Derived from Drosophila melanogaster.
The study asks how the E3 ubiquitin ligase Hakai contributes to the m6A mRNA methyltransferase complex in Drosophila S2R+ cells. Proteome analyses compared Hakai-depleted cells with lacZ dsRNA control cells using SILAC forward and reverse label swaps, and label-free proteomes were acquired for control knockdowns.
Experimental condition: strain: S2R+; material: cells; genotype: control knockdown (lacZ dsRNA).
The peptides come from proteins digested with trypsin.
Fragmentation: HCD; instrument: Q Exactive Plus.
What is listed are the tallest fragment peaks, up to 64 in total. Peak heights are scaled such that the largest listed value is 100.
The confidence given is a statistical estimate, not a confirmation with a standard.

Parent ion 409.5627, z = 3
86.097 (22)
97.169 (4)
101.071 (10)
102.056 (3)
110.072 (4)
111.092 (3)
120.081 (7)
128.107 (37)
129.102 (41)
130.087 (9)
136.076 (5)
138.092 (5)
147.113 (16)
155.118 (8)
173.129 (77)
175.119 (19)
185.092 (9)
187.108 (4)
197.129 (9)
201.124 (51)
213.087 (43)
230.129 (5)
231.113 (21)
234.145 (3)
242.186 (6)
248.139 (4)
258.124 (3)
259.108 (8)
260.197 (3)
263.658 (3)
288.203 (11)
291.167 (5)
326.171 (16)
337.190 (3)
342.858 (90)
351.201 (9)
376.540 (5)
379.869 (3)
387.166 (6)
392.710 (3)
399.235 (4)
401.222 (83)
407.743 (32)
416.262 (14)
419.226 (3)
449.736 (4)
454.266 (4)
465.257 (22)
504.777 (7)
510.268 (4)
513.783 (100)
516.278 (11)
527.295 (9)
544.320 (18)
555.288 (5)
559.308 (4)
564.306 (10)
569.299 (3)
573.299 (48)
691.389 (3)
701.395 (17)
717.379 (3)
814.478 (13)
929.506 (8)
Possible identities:
* VTPDLKGPGAGSK, confident, 99%
Modified residues: none
Formula: C53H91N15O18
Theoretical neutral mass: 1225.6667 Da
Mass error: -0.3 ppm
Explained intensity: 67%
Backbone bonds with an ion: 11 of 12
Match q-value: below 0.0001
Protein match: Phosphoribosylformylglycinamidine synthase (Pfas, P35421)
Protein positions: 846-858
Protein's organism: Drosophila melanogaster
Stretches of unproven order: G9-A10
Fragment ions:
147.113 → y1
234.145 → y2
291.167 → y3
419.226 → y5
516.278 → y6
573.299 → y7
701.395 → y8
351.201 → y8++
814.478 → y9
407.743 → y9++
929.506 → y10
465.257 → y10++
513.783 → y11++
342.858 → y11+++
564.306 → y12++
376.540 → y12+++
201.124 → b2
129.102 → y1-H2O
130.087 → y1-NH3
555.288 → y7-H2O
504.777 → y11-H2O++
173.129 → a2
185.092 → int PD-CO
213.087 → int PD
242.186 → int LK
326.171 → int PDL
454.266 → int PDLK
86.097 → imm. L/I